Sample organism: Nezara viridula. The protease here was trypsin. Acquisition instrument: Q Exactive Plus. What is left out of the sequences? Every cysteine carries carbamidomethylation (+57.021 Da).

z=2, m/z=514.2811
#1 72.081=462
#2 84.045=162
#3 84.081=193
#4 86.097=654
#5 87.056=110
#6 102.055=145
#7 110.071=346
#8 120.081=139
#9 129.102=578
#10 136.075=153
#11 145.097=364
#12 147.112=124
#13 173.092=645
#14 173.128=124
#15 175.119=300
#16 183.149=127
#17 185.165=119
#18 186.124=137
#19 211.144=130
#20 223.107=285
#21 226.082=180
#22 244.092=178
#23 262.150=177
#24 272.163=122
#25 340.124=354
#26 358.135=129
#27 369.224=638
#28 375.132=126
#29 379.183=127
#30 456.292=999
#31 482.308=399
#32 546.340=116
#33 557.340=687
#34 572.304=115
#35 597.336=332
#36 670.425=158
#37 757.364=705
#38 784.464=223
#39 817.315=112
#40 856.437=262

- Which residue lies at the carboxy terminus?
  R, arginine.

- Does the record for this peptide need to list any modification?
  No, none.

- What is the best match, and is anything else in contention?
  ENNLTPLAR
Probability: 0.99

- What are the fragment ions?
  175.119 [y1]; 456.292 [y4]; 557.340 [y5]; 670.425 [y6]; 784.464 [y7]; 244.092 [b2]; 358.135 [b3]; 226.082 [b2-H2O]; 340.124 [b3-H2O]; 102.055 [a1]; 84.045 [imm(E-H2O)]; 86.097 [imm(L/I)]; 87.056 [imm(N)]
Probably mixed in: TAVCDIPPR [z=2] - 173.092 [b2]; 369.224 [y3]; 482.308 [y4]; 597.336 [y5]; 757.364 [y6]; 856.437 [y7]